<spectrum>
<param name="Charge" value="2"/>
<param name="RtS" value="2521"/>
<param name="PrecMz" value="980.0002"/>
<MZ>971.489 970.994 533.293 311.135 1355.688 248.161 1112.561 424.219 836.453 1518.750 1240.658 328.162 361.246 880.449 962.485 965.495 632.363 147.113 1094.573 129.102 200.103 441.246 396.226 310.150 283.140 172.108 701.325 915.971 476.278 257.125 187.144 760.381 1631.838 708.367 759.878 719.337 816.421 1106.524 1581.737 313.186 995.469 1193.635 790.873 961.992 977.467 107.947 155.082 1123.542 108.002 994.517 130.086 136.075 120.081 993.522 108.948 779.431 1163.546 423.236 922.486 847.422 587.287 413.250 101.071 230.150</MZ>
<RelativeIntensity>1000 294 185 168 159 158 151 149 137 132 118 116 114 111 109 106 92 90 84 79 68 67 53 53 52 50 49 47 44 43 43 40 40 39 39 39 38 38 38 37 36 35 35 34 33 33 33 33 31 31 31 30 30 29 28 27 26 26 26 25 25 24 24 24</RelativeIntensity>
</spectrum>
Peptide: QAGALYDKFEGFVGDLTK (confidence 99%)
Molecular formula: C90H135N21O28
Error: +3.7 ppm
Explained intensity: 85%
Cleavages seen: 16 of 17
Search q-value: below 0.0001
Source protein: RmuC-domain protein (Celly_0157, F0RGG7)
Protein positions: 367-384
Taxon: Cellulophaga lytica
Neutral mass: 1957.986 Da
Residues the ladder does not order: G14-D15
Labelled peaks:
m/z 101.071: a1
m/z 120.081: imm(F)
m/z 129.102: y1-H2O
m/z 130.086: y1-NH3
m/z 136.075: imm(Y)
m/z 147.113: y1
m/z 172.108: a2
m/z 200.103: b2
m/z 230.150: y2-H2O
m/z 248.161: y2
m/z 257.125: b3
m/z 310.150: b4-H2O
m/z 311.135: b4-NH3
m/z 313.186: AGAL internal
m/z 328.162: b4
m/z 361.246: y3
m/z 413.250: a5
m/z 423.236: b5-H2O
m/z 424.219: b5-NH3
m/z 441.246: b5
m/z 533.293: y5
m/z 587.287: b6-NH3
m/z 632.363: y6
m/z 701.325: b7-H2O
m/z 719.337: b7
m/z 759.878: y13++
m/z 760.381: y13++ 13C
m/z 779.431: y7
m/z 790.873: b15-H2O++
m/z 816.421: y14++
m/z 836.453: y8
m/z 880.449: y16++
m/z 915.971: y17++
m/z 965.495: y9
m/z 970.994: p-H2O++
m/z 971.489: p-NH3++
m/z 977.467: b9-NH3
m/z 1106.524: b10-NH3
m/z 1112.561: y10
m/z 1123.542: b10
m/z 1163.546: b11-NH3
m/z 1240.658: y11
m/z 1355.688: y12
m/z 1518.750: y13
m/z 1581.737: b15-NH3
m/z 1631.838: y14

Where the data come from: Species in the dataset: Cellulophaga lytica and Pseudosulfitobacter pseudonitzschiae. Conditions of this sample: material: cells from agar colonies; medium: RMAR agar (1.2% agar). Proteolysis was carried out with trypsin. Mass spectrometer Orbitrap Exploris 480, fragmentation HCD.